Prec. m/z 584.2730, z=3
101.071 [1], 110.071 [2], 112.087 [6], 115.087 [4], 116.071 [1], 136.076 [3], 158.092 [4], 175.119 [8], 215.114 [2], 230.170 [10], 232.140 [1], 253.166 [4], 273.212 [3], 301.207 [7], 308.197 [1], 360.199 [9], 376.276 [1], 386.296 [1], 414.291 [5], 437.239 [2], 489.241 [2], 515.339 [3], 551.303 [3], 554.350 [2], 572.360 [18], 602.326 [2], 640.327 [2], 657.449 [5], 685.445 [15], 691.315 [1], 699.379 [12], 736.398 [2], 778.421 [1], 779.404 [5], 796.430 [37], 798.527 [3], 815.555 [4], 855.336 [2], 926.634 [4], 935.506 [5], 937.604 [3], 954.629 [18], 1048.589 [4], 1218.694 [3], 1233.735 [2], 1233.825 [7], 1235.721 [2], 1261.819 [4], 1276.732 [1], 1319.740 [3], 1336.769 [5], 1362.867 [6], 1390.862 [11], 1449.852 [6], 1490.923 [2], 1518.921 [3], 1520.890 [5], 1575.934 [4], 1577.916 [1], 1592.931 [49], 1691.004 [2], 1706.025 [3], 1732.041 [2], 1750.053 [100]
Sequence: [TMT6plex]-FSSYSQMENWSR
ID confidence: 0.90
Elemental formula: C74[13C]4H112N19[15N]O24S; Calculated monoisotopic mass: 1749.7984 Da; Error: -0.7 ppm; Bond coverage: 3 of 11; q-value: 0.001; Source protein: Plakophilin-1 (PKP1, Q13835); Location: 117-128; Protein's organism: Homo sapiens; Measured neutral mass: 1749.797 Da; Order taken from the database: F1-S3, Y4-M7, E8-S11
Annotated peaks:
101.071 [1] immonium Q, 110.071 [2] ?, 112.087 [6] immonium R-NH3, 115.087 [4] ?, 116.071 [1] ?, 136.076 [3] immonium Y, 158.092 [4] y1-NH3, 175.119 [8] y1, 215.114 [2] ?, 230.170 [10] intact tag, 232.140 [1] ?, 253.166 [4] ?, 273.212 [3] ?, 301.207 [7] ?, 308.197 [1] ?, 360.199 [9] ?, 376.276 [1] ?, 386.296 [1] ?, 414.291 [5] ?, 437.239 [2] ?, 489.241 [2] ?, 515.339 [3] ?, 551.303 [3] b3, 554.350 [2] ?, 572.360 [18] ?, 602.326 [2] ?, 640.327 [2] ?, 657.449 [5] ?, 685.445 [15] ?, 691.315 [1] y5, 699.379 [12] ?, 736.398 [2] ?, 778.421 [1] ?, 779.404 [5] ?, 796.430 [37] ?, 798.527 [3] ?, 815.555 [4] ?, 855.336 [2] ?, 926.634 [4] ?, 935.506 [5] ?, 937.604 [3] ?, 954.629 [18] ?, 1048.589 [4] ?, 1218.694 [3] ?, 1233.735 [2] ?, 1233.825 [7] ?, 1235.721 [2] ?, 1261.819 [4] ?, 1276.732 [1] ?, 1319.740 [3] ?, 1336.769 [5] ?, 1362.867 [6] ?, 1390.862 [11] ?, 1449.852 [6] ?, 1490.923 [2] ?, 1518.921 [3] ?, 1520.890 [5] ?, 1575.934 [4] ?, 1577.916 [1] ?, 1592.931 [49] ?, 1691.004 [2] ?, 1706.025 [3] ?, 1732.041 [2] ?, 1750.053 [100] ?

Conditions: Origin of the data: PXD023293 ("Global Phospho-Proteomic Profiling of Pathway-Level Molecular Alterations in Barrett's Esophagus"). This sample is of Homo sapiens origin. Experimental condition: material: esophageal biopsy; multiplexed: Barrett's esophagus, paired adjacent normal and non-Barrett's control biopsies. Enzymatic digestion was performed using trypsin. These spectra were measured on Q Exactive HF-X. Processing: isotope clusters collapsed and converted to charge 1; other peaks left as measured.